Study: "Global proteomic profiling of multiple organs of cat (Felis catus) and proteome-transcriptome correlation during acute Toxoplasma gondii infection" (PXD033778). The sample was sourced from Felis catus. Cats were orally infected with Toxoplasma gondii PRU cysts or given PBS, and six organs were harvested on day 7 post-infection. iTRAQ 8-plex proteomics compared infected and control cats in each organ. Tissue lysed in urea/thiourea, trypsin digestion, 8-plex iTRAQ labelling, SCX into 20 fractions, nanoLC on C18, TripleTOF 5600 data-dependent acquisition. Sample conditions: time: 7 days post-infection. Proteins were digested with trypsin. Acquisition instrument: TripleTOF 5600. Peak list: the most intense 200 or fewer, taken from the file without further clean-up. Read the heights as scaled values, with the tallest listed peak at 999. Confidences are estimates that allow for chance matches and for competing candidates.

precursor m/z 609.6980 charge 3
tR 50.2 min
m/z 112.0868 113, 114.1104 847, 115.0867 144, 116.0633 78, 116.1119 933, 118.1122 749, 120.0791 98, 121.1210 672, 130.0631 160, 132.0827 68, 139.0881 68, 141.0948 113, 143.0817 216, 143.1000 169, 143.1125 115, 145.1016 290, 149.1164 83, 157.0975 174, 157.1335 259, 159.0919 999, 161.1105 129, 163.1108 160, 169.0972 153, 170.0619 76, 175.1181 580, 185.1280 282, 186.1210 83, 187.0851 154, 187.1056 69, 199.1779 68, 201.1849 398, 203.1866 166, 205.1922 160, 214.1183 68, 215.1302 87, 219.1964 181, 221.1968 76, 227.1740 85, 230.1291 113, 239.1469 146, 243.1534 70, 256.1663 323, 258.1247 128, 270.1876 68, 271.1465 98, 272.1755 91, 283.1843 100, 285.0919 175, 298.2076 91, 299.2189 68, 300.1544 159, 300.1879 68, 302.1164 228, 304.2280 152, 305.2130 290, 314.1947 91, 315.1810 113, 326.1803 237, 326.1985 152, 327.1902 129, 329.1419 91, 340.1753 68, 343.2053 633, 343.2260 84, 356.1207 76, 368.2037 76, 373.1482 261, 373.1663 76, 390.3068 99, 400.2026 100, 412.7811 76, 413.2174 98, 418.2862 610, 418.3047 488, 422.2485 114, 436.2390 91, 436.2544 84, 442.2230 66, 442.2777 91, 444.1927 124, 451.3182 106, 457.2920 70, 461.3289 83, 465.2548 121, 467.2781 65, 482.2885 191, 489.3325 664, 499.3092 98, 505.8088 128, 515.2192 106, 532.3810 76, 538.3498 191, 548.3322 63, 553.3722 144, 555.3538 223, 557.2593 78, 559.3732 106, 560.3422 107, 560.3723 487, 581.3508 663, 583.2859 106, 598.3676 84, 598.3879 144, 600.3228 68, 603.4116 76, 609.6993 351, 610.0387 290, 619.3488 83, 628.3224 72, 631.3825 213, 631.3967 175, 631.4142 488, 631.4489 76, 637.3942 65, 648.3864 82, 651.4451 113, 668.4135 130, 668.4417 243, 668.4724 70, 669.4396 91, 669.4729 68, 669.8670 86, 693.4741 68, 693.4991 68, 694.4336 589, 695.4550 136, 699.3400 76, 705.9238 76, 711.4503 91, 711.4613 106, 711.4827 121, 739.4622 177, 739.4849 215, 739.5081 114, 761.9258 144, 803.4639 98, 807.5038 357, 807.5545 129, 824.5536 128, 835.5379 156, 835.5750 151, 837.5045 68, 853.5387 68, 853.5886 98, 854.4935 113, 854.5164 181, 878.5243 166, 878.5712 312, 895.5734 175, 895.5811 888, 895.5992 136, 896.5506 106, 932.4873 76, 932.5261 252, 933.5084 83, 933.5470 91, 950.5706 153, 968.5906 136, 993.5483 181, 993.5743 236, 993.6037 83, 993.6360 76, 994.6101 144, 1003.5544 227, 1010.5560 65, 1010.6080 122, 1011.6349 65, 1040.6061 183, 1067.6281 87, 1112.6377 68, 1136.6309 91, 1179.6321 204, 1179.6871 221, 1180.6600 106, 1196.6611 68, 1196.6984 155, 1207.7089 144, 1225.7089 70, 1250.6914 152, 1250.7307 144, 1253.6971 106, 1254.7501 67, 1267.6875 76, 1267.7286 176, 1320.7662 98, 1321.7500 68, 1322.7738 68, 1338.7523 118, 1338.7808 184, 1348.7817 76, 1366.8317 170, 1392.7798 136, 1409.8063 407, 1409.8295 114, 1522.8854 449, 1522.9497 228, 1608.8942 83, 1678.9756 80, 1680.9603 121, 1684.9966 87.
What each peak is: {"175.12": "y1+ +R", "343.21": "y3+ +PA", "499.31": "y4+ +R", "598.39": "y5+ +V", "711.46": "y6+ +I", "824.55": "y7+ +L", "412.78": "y7++", "895.58": "y8+ +A", "1010.61": "y9+ +D", "505.81": "y9++", "1196.70": "y10+ +W", "1267.73": "y11+ +A", "1338.75": "y12+ +A", "1409.81": "y13+ +A", "418.30": "b1+ +(+304.21)-L", "489.33": "b2+ +A", "560.37": "b3+ +A", "631.41": "b4+ +A", "932.53": "b6+ +WD", "1003.55": "b7+ +A", "326.18": "y3-NH3+", "482.29": "y4-NH3+", "581.35": "y5-NH3+", "694.43": "y6-NH3+", "807.50": "y7-NH3+", "878.57": "y8-NH3+", "993.57": "y9-NH3+", "1179.69": "y10-NH3+", "1250.69": "y11-NH3+", "1320.77": "y12-H2O+", "1321.75": "y12-NH3+", "1392.78": "y13-NH3+", "390.31": "a1+", "532.38": "a3+", "603.41": "a4+", "609.70": "prec+++", "115.09": "AA-CO internal", "143.08": "AA internal", "157.13": "AL-CO internal", "169.10": "PA internal", "185.13": "AL internal", "214.12": "AAA internal", "227.17": "LI internal", "230.13": "AW-CO internal", "258.12": "AW internal", "300.15": "DAL internal", "302.12": "WD internal", "112.09": "imm(R-NH3)", "159.09": "imm(W)", "305.21": "whole tag", "114.11": "tag reporter", "116.11": "tag reporter", "118.11": "tag reporter", "121.12": "tag reporter", "610.04": "prec+++ iso1"}
Possible identities:
- (+304.21)-LAAAWDALIVRPAR (99%)
Molecular formula: C77[13C]7H139N24[15N]O20; Calculated monoisotopic mass: 1826.0833 Da; Mass error: -6.1 ppm; Intensity explained: 49%; Bond coverage: 12 of 13; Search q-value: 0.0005; From protein: ADP dependent glucokinase (ADPGK, A0ABI7ZV56); Organism: Felis catus; Precursor neutral mass: 1826.072 Da; Order not fixed by the main ion series: P12-A13